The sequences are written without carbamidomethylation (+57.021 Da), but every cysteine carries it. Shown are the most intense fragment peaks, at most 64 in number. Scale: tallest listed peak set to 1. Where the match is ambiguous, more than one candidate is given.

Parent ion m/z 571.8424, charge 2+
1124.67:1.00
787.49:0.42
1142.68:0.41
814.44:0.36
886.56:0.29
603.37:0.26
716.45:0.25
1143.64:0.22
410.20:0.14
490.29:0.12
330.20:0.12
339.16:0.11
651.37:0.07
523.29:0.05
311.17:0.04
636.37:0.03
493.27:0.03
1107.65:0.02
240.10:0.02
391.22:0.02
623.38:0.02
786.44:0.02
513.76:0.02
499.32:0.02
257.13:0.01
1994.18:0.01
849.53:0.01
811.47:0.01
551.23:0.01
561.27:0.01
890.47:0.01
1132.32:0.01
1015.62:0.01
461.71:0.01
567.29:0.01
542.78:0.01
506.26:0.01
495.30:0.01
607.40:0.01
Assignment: QQVALLK(+86.04)EK
Certainty: very likely
Lower-ranked matches: QQVALLKEK(+86.04) [long shot]
Positional isomers that this scan does not fully resolve.
Chemical formula: C51H91N13O16; Mass error: -0.4 ppm; Bonds covered: 5 of 8; Protein: Aminoacyl tRNA synthase complex-interacting multifunctional protein 1 (Aimp1, P31230); Position in protein: 27-35; Species: Mus musculus; Measured neutral mass: 1141.670 Da; Order taken from the database: K7-K9
Identified fragments for the leading candidate: 787.49 (y6), 1142.68 (parent), 886.56 (y7), 603.37 (y4), 716.45 (y5), 410.20 (b4-NH3), 490.29 (y3), 339.16 (b3-NH3), 523.29 (b5-NH3), 636.37 (b6-NH3), 240.10 (b2-NH3), 257.13 (b2), 849.53 (b7-H2O)

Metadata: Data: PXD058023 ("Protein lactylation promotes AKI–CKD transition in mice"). The sample was taken from Mus musculus. Recorded for this sample: material: kidney. Enzymatic digestion was performed using trypsin. The instrument was timsTOF Pro. Where isotope peaks gave a fragment's charge, it was converted to its singly charged m/z.